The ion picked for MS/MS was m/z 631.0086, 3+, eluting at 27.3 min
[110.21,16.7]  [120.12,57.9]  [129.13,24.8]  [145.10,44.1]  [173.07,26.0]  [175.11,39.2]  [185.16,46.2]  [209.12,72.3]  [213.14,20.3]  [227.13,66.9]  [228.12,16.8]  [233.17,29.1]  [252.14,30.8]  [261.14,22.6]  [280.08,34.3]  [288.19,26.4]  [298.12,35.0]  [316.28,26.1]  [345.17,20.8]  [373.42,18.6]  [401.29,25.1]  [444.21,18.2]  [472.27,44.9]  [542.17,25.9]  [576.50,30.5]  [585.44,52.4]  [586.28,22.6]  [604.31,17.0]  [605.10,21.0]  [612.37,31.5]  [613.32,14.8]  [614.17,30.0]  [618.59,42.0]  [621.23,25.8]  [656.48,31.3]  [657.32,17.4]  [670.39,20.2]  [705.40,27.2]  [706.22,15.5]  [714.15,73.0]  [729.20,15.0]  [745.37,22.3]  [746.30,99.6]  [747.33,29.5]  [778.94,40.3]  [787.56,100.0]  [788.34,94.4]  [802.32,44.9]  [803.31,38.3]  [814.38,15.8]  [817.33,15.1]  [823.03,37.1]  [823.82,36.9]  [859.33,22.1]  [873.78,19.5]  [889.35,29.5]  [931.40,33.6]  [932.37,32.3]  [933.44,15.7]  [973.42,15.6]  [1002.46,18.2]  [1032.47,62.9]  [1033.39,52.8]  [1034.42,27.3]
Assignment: VLDKVDFTNLNC(cam)ALIR
Match probability: 99%
Mods: carbamidomethylation on C12
Mass error: +0.3 ppm
Share of listed intensity explained: 26%
Bonds covered: 10 of 15
Measured neutral mass: 1890.004 Da
Residues whose order the peaks leave open: V1-L2, D3-D6, N11-C12
What each peak is: 175.11: y1; 288.19: y2; 401.29: y3; 472.27: y4; 746.30: y6; 973.42: y8; 213.14: b2; 670.39: b6; 817.33: b7; 1032.47: b9; 802.32: b14^2; 185.16: a2; 859.33: y7 or b15^2; 120.12: Imm-F; 747.33: y6 M+1

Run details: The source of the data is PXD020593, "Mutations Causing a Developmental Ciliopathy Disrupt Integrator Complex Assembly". The study covers Drosophila melanogaster and Homo sapiens. For digestion, trypsin was used. Data acquired on Orbitrap Fusion. Fragments were measured at unit resolution, so match them within 0.5 m/z.